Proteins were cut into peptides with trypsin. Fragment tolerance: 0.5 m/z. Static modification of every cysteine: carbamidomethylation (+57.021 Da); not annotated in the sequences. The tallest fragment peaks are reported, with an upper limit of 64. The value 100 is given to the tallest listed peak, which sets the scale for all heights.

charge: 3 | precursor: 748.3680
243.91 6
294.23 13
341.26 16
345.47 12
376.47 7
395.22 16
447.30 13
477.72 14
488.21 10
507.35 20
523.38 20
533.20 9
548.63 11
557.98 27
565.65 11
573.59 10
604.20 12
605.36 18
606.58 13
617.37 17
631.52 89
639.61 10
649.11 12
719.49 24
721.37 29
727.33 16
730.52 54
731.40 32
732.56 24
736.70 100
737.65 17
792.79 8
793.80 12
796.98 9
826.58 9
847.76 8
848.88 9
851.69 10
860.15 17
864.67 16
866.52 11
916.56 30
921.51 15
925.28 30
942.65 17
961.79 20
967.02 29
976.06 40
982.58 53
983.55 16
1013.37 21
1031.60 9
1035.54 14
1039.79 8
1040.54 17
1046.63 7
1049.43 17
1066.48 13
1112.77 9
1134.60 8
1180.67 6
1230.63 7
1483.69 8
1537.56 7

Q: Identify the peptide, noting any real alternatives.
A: {"EVLEHFAGVFTM(+15.99)M(+15.99)NPLTFK": "firm, 99%"}

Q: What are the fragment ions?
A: 294.23 y2, 395.22 y3, 507.35 y8 2+, 557.98 y9 2+, 565.65 b10 2+, 605.36 y5, 631.52 y10 2+, 719.49 y6, 727.33 a6, 826.58 b7, 866.52 y7, 925.28 b16 2+, 942.65 y16-H2O 2+, 982.58 b9, 983.55 b9 13C, 1013.37 y8, 1230.63 b11

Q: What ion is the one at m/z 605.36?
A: m/z 605.36 corresponds to y5, i.e. the last 5 residues (PLTFK), charge 1+.

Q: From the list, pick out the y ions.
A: y2, y3, y5, y6, y7, y8, y9 and y10.

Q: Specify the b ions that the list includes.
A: b7, b9, b10, b11 and b16.

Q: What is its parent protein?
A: Transformation/transcription domain-associated protein (TRRAP, Q9Y4A5), residues 630 to 648.